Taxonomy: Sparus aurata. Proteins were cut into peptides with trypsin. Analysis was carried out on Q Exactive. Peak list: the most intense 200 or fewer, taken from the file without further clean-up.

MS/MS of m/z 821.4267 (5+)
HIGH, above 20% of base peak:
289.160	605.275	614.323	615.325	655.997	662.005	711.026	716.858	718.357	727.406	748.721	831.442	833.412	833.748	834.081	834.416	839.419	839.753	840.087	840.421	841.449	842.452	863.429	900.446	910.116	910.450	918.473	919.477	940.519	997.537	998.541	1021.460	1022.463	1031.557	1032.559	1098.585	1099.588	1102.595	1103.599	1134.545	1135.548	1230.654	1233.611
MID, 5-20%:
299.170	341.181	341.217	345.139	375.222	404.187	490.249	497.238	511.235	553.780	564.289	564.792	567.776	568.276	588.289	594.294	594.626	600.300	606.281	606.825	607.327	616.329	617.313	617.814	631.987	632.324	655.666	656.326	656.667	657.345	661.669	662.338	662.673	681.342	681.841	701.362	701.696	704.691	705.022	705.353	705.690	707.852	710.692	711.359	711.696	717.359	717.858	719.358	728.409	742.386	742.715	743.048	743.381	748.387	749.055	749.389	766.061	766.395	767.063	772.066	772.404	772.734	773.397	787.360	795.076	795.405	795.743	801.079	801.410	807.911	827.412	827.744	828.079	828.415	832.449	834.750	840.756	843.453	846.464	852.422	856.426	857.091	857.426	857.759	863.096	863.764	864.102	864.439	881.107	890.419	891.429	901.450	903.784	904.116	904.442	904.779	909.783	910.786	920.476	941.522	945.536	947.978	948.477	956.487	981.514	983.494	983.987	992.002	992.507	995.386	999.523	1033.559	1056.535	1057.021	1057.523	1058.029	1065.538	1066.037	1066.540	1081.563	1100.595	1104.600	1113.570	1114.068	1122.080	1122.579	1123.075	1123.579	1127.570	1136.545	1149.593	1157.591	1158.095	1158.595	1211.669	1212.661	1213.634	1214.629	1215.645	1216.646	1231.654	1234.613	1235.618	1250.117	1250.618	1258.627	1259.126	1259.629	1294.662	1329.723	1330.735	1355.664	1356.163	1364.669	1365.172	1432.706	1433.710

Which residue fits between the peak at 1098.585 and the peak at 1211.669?
The gap comes to 113.084. The residue that fits is leucine or isoleucine (L/I), residue mass 113.084.

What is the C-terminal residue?
Arginine [R].

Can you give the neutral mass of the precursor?
4102.097 Da = 5 × (m/z − 1.00728).

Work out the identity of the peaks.
289.16 y3, 345.14 int(ASDA), 404.19 y4, 600.30 b17^3, 614.32 y6, 615.33 y6 isotope, 616.33 y6 2nd isotope, 661.67 b19^3, 662.01 b19^3 isotope, 662.34 b19^3 2nd isotope, 662.67 b19^3 3rd isotope, 710.69 b20^3, 711.03 b20^3 isotope, 711.36 b20^3 2nd isotope, 711.70 b20^3 3rd isotope, 727.41 y7, 728.41 y7 isotope, 748.39 b21^3, 748.72 b21^3 isotope, 749.06 b21^3 2nd isotope, 749.39 b21^3 3rd isotope, 772.07 b22^3, 772.40 b22^3 isotope, 772.73 b22^3 2nd isotope, 801.08 b23^3, 801.41 b23^3 isotope, 839.42 b24^3, 839.75 b24^3 isotope, 840.09 b24^3 2nd isotope, 840.42 b24^3 3rd isotope, 841.45 y8, 842.45 y8 isotope, 843.45 y8 2nd isotope, 856.43 b16^2, 863.10 b25^3, 863.43 b25^3 isotope, 863.76 b25^3 2nd isotope, 864.10 b25^3 3rd isotope, 940.52 y9, 941.52 y9 isotope, 947.98 b18-NH3^2, 948.48 b18-NH3^2 isotope, 956.49 b18^2, 983.49 b19-NH3^2, 983.99 b19-NH3^2 isotope, 992.00 b19^2, 992.51 b19^2 isotope, 997.54 y10, 998.54 y10 isotope, 1056.54 b20-H2O^2, 1057.02 b20-NH3^2, 1057.52 b20-NH3^2 isotope, 1058.03 b20-NH3^2 2nd isotope, 1065.54 b20^2, 1066.04 b20^2 isotope, 1066.54 b20^2 2nd isotope, 1098.59 y11, 1099.59 y11 isotope, 1100.60 y11 2nd isotope, 1113.57 b21-NH3^2, 1114.07 b21-NH3^2 isotope, 1122.08 b21^2, 1122.58 b21^2 isotope, 1123.08 b21^2 2nd isotope, 1123.58 b21^2 3rd isotope, 1157.59 b22^2, 1158.10 b22^2 isotope, 1158.60 b22^2 2nd isotope, 1211.67 y12, 1250.12 b24-NH3^2, 1250.62 b24-NH3^2 isotope, 1258.63 b24^2, 1259.13 b24^2 isotope, 1259.63 b24^2 2nd isotope, 1364.67 b27-NH3^2, 1365.17 b27-NH3^2 isotope

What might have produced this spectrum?
QTHALGRPGEVEEVAHSIAFLASDAASFITGVNLPIDGGR, probability 0.99